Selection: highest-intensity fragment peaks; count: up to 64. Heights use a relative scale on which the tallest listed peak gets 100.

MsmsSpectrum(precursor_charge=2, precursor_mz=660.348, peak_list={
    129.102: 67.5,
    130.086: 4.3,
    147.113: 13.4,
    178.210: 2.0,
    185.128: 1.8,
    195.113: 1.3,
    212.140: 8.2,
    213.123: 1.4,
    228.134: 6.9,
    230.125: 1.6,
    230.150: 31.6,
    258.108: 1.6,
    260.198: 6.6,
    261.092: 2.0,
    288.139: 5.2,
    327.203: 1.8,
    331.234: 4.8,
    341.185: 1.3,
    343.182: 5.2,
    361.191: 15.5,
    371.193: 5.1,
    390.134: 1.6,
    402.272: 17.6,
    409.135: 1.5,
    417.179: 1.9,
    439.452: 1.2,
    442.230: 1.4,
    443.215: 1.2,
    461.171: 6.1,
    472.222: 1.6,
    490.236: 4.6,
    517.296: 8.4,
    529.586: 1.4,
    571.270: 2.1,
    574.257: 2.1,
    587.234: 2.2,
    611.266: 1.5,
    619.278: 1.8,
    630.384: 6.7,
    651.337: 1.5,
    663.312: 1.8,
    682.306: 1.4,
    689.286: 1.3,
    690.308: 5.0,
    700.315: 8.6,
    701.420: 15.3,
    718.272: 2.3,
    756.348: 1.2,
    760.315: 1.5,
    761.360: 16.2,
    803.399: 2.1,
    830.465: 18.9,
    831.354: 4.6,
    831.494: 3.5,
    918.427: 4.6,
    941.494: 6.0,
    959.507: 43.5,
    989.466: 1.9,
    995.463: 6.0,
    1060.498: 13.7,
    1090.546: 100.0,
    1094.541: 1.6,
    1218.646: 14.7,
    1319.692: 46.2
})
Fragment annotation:
129.102 → y1-H2O
130.086 → y1-NH3
147.113 → y1
185.128 → int(AI)
212.140 → b2-H2O
213.123 → b2-NH3
230.150 → b2
258.108 → int(DAA)
260.198 → y2
261.092 → int(ME)
331.234 → y3
343.182 → b3-H2O
361.191 → b3
371.193 → int(AIDA)
390.134 → int(MEE)
402.272 → y4
443.215 → int(EEAI)
461.171 → int(MEEA)
472.222 → b4-H2O
490.236 → b4
517.296 → y5
619.278 → b5
630.384 → y6
651.337 → precursor-H2O(2+)
690.308 → b6
701.420 → y7
803.399 → b7
830.465 → y8
918.427 → b8
941.494 → y9-H2O
959.507 → y9
989.466 → b9
1060.498 → b10
1090.546 → y10
1218.646 → y11
1319.692 → precursor
Putative IDs:
1) TKMEEAIDAAIK 99%
PTMs: none
Formula: C56H98N14O20S
Calculated monoisotopic mass: 1318.6803 Da
Matched intensity: 85%
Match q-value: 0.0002

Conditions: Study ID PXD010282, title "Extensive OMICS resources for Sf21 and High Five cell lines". Organisms in this study: Spodoptera frugiperda and Trichoplusia ni. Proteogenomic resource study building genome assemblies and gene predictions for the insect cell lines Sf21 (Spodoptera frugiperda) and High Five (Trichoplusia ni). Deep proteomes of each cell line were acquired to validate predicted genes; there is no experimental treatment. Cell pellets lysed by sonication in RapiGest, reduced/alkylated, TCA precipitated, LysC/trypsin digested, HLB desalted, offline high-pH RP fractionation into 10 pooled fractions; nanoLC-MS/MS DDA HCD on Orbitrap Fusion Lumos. Cleavage enzyme: trypsin. The peak lists were processed by MaxQuant, which moves fragments of known charge to their 1+ m/z.